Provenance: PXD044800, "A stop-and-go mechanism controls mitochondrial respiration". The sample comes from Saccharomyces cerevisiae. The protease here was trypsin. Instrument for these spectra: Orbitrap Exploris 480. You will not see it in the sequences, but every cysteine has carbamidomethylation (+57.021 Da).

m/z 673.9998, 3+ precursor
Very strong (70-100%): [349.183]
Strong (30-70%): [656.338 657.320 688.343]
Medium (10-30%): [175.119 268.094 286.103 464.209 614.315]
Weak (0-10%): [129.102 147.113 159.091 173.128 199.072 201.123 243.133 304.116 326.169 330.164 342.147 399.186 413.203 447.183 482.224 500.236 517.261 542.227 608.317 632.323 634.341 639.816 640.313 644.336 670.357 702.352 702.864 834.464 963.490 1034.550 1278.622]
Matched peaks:
- y1-H2O, 129.102
- y1, 147.113
- b2-H2O, 199.072
- b3-H2O, 286.103
- b3, 304.116
- EVP internal, 326.169
- SIE internal, 330.164
- PPM[Oxidation] internal, 342.147
- b4-H2O, 399.186
- PPM[Oxidation]AE internal, 542.227
- y6, 634.341
- y12^2+, 639.816
- y12^2+ M+1, 640.313
- y13^2+, 688.343
- y8, 834.464
- y9, 963.490
- y10, 1034.550
- y12, 1278.622
Top hit: [Formyl]-STSIEVPPM[Oxidation]AESLTEGSLK, very weak
Neutral mass: 2018.978 Da